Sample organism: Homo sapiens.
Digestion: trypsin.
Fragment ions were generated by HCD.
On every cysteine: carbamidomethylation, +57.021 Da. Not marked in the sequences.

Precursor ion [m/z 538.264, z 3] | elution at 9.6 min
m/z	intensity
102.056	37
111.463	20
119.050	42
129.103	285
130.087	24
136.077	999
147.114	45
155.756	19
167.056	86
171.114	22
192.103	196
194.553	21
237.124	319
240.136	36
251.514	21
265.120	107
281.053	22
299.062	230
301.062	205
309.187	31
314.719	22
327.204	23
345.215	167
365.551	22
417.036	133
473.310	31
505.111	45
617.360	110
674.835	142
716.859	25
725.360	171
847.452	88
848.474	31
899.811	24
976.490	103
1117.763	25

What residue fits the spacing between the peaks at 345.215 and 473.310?
The step is 128.095; lysine (K) has residue mass 128.095 and matches it.

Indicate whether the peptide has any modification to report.
No reportable modification.

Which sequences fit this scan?
YTDEKETEGSKPTK
Reliability: almost certain, 99%

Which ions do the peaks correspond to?
| m/z | ion |
|---|---|
| 147.114 | y1 +K |
| 345.215 | y3 +PT |
| 473.310 | y4 +K |
| 617.360 | y6 +GS |
| 309.187 | y6 2+ |
| 847.452 | y8 +TE |
| 976.490 | y9 +E |
| 674.835 | y12 2+ +DEK |
| 725.360 | y13 2+ +T |
| 265.120 | b2 +YT |
| 129.103 | y1-H2O |
| 130.087 | y1-NH3 |
| 327.204 | y3-H2O |
| 237.124 | a2 |
| 102.056 | immonium E |
| 136.077 | immonium Y |

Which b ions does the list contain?
b2.

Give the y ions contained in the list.
y1, y3, y4, y6, y8, y9, y12 and y13.

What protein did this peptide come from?
Shugoshin 1 (SGO1, Q5FBB7), residues 411 to 424.

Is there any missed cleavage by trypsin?
Cleavage did not occur after K5; the total is 1.